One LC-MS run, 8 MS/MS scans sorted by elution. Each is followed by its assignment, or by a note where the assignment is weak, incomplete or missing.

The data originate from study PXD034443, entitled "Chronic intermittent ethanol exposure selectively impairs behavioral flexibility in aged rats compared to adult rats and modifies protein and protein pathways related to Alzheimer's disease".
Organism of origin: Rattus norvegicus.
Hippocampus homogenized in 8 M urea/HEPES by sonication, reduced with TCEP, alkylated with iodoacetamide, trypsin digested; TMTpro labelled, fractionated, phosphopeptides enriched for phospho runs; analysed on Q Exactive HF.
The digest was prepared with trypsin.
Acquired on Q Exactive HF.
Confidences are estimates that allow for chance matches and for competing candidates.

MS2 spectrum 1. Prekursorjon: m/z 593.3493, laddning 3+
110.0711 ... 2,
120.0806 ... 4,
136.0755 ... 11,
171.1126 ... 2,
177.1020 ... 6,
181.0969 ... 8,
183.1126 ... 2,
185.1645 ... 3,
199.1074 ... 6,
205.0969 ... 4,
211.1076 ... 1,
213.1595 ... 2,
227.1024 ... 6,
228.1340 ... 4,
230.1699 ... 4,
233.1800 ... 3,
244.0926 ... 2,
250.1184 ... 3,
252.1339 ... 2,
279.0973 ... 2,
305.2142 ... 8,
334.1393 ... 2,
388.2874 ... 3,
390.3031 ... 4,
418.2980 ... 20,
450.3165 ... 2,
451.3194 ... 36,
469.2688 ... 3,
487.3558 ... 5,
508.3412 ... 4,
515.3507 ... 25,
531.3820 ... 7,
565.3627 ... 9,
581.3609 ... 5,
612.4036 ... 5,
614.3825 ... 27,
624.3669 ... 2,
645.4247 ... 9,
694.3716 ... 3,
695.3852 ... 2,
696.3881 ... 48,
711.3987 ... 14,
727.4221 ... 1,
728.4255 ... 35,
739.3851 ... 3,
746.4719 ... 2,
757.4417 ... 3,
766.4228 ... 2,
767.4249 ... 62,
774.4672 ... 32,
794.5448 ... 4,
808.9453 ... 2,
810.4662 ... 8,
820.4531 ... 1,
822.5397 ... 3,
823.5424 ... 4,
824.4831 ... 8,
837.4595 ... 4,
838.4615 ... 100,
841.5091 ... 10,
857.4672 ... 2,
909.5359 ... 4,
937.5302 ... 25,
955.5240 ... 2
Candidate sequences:
  [TMTpro]-IYDAAVLNYK[TMTpro]: confident
Fragment ions:
y1: 451.32
y2: 614.38
y3: 728.43
y4: 841.51
b1: 418.30
b2: 581.36
b3: 696.39
b4: 767.42
b5: 838.46
b6: 937.53
y3-NH3: 711.40
y4-NH3: 824.48
b5-H2O: 820.45
a1: 390.30
a5: 810.47
a6: 909.54
internal AV: 171.11
internal VL-CO: 185.16
internal VL: 213.16
internal LN: 228.13
internal YD: 279.10
Y immonium: 136.08
tag ion: 305.21

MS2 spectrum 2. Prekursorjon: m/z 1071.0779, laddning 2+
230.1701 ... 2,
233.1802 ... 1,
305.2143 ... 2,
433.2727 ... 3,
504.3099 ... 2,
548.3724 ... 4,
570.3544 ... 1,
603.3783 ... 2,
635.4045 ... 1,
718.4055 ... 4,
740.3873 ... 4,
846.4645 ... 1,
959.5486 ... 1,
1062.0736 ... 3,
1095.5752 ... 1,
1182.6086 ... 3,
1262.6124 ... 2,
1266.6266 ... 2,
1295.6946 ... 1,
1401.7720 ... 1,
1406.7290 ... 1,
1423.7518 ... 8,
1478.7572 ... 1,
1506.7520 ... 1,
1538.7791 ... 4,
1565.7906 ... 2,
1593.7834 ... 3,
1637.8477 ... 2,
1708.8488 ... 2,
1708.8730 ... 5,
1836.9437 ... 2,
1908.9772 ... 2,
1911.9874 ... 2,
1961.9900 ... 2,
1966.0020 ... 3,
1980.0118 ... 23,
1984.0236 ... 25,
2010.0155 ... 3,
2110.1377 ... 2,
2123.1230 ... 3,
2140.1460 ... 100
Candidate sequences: not identified

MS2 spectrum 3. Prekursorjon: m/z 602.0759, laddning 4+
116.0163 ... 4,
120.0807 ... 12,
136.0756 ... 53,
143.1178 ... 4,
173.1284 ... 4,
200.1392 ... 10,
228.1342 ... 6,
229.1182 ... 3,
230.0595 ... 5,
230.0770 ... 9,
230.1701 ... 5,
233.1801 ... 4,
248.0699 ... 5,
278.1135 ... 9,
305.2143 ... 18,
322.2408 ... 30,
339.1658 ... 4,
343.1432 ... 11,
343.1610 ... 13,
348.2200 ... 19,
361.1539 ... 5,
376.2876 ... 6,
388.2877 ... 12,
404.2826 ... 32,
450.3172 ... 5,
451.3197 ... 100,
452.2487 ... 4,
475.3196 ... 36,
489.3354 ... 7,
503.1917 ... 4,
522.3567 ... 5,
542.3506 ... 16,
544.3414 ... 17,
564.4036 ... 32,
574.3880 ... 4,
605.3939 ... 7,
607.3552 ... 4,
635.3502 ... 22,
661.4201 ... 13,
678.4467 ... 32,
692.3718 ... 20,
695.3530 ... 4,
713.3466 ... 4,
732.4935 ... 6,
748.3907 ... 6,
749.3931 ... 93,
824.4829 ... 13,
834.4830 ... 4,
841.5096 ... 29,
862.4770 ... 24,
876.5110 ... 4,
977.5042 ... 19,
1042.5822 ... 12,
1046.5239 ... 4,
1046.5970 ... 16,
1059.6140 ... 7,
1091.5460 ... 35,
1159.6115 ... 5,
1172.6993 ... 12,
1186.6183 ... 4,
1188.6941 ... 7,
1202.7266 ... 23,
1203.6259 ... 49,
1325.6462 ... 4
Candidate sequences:
  [TMTpro]-VAC[Carbamidomethyl]GGLDNIC[Carbamidomethyl]SIYNLK[TMTpro]: confident
Fragment ions:
y1: 451.32
y2: 564.40
y3: 678.45
y4: 841.51
b1: 404.28
b2: 475.32
b3: 635.35
b4: 692.37
b5: 749.39
b6: 862.48
b7: 977.50
b8: 1091.55
y3-NH3: 661.42
y4-NH3: 824.48
b9-H2O: 1186.62
a1: 376.29
a3: 607.36
a6: 834.48
internal NI-CO: 200.14
internal NI: 228.13
internal LD: 229.12
internal C[Carbamidomethyl]S-H2O: 230.06
internal DN: 230.08
internal C[Carbamidomethyl]S: 248.07
internal YN: 278.11
internal IC[Carbamidomethyl]S-H2O: 343.14
internal LDN: 343.16
internal IC[Carbamidomethyl]S: 361.15
internal DNIC[Carbamidomethyl]: 503.19
Y immonium: 136.08
tag ion: 305.21

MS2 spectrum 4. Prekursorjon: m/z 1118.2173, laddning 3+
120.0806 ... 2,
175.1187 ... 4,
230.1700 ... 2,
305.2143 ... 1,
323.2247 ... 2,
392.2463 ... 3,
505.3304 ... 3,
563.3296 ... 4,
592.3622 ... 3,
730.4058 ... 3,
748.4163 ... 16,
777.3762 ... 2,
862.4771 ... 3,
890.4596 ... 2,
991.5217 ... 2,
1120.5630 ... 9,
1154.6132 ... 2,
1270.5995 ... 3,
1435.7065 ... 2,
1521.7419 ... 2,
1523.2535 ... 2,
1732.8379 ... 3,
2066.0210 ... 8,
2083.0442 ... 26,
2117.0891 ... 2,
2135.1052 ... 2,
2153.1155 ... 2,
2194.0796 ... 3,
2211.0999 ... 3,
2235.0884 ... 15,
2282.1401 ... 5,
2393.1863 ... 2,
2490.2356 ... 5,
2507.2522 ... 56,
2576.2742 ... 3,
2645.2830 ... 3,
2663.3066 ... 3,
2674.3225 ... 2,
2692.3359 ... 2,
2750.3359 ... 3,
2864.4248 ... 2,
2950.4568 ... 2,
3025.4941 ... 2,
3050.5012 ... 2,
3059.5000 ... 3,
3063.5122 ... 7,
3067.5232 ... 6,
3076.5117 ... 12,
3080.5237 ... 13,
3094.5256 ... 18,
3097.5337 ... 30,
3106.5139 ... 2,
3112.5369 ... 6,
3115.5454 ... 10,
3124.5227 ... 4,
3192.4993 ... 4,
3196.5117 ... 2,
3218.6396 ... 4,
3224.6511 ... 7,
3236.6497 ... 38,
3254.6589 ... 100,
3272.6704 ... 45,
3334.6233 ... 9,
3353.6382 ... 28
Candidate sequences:
  [TMTpro]-SLSSS[Phospho]PQAQPPRPAELSDEEVAELFQR: fairly confident
  [TMTpro]-SLSS[Phospho]SPQAQPPRPAELSDEEVAELFQR: doubtful
Localization is not certain.
Fragment ions for the leading candidate:
y1: 175.12
y4: 563.33
y7: 862.48
y8: 991.52
y9: 1120.56
y12: 1435.71
y15: 1732.84
y18: 2083.04
y19: 2211.10
y20: 2282.14
y22: 2507.25
b1: 392.25
b2: 505.33
b3: 592.36
b9: 1270.60
y18-NH3: 2066.02
y19-NH3: 2194.08
y22-NH3: 2490.24
y23-H3PO4: 2576.27
y24-H3PO4: 2663.31
y25-H3PO4: 2750.34
b5-H3PO4: 748.42
b18-H3PO4: 2135.11
b20-H3PO4: 2393.19
b23-H3PO4: 2692.34
b26-H3PO4: 3080.52
F immonium: 120.08
tag ion: 305.21

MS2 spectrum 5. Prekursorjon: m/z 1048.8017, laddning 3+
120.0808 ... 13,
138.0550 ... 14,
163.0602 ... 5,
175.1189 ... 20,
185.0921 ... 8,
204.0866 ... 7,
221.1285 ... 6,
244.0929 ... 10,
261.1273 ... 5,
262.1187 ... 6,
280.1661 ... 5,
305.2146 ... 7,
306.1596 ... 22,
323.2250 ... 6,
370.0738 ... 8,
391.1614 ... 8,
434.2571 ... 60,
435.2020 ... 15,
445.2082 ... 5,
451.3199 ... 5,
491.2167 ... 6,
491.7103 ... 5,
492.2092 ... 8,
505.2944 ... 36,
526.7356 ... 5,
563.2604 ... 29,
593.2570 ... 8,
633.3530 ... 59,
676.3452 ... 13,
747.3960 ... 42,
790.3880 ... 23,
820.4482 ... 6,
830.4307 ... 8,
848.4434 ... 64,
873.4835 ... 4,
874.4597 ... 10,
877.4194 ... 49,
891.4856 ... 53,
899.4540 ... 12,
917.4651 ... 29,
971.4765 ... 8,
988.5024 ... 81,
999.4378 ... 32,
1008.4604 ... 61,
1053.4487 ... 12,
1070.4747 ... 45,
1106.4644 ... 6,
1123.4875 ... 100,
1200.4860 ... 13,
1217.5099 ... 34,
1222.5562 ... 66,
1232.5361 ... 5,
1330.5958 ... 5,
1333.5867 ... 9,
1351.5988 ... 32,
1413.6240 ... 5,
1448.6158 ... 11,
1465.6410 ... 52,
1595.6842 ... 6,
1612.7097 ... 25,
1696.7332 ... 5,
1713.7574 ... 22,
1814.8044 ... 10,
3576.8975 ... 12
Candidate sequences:
  [TMTpro]-EAQNTC[Trioxidation]AM[Oxidation]LTTFNEVDMSNIQEMR: fairly confident
Fragment ions:
y1: 175.12
y2: 306.16
y3: 435.20
y4: 563.26
y5: 676.35
y6: 790.39
y7: 877.42
y8: 1008.46
y9: 1123.49
y10: 1222.56
y11: 1351.60
y12: 1465.64
y13: 1612.71
y14: 1713.76
y15: 1814.80
b1: 434.26
b2: 505.29
b3: 633.35
b4: 747.40
b5: 848.44
b6: 999.44
b7: 1070.47
b8: 1217.51
b9: 1330.60
y9-NH3: 1106.46
y11-H2O: 1333.59
y12-NH3: 1448.62
y13-NH3: 1595.68
y14-NH3: 1696.73
b5-H2O: 830.43
b7-NH3: 1053.45
b8-NH3: 1200.49
b10-H2O: 1413.62
a5: 820.45
internal NE: 244.09
internal M[Oxidation]L: 261.13
internal FN: 262.12
internal C[Trioxidation]AM[Oxidation]: 370.07
internal FNE: 391.16
internal TFNE: 492.21
F immonium: 120.08
tag ion: 305.21

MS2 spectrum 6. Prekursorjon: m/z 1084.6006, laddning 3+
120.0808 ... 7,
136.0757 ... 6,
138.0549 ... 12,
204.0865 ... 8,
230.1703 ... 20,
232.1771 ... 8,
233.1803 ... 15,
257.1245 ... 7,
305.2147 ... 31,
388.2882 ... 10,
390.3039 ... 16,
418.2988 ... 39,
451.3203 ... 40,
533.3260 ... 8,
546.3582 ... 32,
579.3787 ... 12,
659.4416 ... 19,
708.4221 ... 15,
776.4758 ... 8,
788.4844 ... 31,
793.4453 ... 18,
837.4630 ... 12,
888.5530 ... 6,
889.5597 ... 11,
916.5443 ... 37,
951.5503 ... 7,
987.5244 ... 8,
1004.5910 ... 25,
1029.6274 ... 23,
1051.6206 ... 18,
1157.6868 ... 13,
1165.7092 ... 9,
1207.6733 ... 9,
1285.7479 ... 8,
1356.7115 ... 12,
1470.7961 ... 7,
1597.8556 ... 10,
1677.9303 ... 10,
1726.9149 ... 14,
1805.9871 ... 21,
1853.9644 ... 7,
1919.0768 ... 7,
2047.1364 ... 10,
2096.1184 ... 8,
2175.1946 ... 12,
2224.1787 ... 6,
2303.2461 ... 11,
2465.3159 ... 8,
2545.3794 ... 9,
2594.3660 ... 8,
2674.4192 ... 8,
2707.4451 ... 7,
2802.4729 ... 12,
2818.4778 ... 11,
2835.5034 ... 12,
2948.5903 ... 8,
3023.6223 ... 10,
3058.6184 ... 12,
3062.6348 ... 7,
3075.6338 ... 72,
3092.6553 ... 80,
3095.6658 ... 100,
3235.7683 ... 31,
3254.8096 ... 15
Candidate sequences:
  [TMTpro]-LQLEQIQQLQQQLQQQLEEQK[TMTpro] plus a sodium ion in place of a proton (+21.982 Da), site not determined: fairly confident
Fragment ions:
y1: 451.32
y2: 579.38
y3: 708.42
y8: 1356.71
y10: 1597.86
y12: 1853.96
b1: 418.30
b2: 546.36
b3: 659.44
b4: 788.48
b5: 916.54
b6: 1029.63
b7: 1157.69
b8: 1285.75
a1: 390.30
a5: 888.55
tag ion: 305.21

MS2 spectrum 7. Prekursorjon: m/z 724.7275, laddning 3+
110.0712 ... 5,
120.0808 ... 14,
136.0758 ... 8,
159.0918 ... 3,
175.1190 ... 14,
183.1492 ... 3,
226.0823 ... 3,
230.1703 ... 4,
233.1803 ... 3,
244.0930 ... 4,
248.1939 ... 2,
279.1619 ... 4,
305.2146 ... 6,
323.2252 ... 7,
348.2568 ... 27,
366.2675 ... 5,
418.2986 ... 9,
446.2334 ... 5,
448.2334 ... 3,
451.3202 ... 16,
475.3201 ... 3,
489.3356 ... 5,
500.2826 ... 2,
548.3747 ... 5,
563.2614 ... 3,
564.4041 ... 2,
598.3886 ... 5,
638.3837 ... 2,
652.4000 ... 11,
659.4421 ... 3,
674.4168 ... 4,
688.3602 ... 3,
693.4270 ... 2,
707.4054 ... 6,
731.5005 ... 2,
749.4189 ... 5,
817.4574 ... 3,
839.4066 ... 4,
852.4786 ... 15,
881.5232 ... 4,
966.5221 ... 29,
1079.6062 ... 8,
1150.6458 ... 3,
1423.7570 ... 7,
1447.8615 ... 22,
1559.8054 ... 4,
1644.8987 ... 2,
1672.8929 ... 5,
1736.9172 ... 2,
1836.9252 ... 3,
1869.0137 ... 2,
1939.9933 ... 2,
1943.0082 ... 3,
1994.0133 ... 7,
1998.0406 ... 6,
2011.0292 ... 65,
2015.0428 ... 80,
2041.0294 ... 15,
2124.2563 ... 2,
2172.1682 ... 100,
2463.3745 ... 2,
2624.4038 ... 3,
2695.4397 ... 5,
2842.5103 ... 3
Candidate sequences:
  [TMTpro]-MALELLTQEFGIPVER with a sodium ion in place of a proton (+21.982 Da); the site is not settled: doubtful
  [TMTpro]-LAVAEWMDVC[Carbamidomethyl]EIK[TMTpro]: doubtful
Another sequence also explains some of the peaks.
Fragment ions for the leading candidate:
y1: 175.12
y4: 500.28
y7: 817.46
y12: 1423.76
y15: 1736.92
b4: 749.42
b11: 1559.81
b12: 1672.89
b14: 1869.01
b15: 1998.04
a12: 1644.90
precursor: 2172.17
F immonium: 120.08
tag ion: 305.21

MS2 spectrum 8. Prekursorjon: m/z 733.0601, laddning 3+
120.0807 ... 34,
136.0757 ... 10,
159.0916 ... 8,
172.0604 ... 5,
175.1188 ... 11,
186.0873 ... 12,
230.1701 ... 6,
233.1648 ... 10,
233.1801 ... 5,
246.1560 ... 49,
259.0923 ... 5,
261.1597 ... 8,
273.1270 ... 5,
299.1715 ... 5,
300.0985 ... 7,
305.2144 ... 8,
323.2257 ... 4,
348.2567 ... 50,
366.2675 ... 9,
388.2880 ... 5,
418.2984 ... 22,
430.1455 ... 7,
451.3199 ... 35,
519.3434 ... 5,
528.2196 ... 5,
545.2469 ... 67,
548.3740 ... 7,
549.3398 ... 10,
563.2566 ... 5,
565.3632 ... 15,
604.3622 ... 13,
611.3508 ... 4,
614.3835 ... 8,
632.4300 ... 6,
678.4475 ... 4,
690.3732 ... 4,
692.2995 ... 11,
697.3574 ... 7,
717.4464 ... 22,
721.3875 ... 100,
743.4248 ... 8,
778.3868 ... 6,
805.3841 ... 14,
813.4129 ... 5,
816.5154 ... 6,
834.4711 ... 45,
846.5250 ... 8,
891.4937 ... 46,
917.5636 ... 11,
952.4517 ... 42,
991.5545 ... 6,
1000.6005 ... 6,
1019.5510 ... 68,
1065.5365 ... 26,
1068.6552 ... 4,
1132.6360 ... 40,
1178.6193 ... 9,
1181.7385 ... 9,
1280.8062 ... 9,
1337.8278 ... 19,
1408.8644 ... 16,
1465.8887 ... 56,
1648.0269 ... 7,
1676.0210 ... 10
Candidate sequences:
  [TMTpro]-LMGDLGQLIFLEW[Oxidation]DAR: leaning
Fragment ions:
y1: 175.12
y2: 246.16
y4: 563.26
y5: 692.30
y6: 805.38
y7: 952.45
y8: 1065.54
y9: 1178.62
b1: 418.30
b2: 549.34
b4: 721.39
b5: 834.47
b6: 891.49
b7: 1019.55
b8: 1132.64
y4-H2O: 545.25
y4-H2O^2: 273.13
a7: 991.55
internal GQ: 186.09
internal IF-CO: 233.16
internal IF: 261.16
internal LGQ: 299.17
F immonium: 120.08
W immonium: 159.09
tag ion: 305.21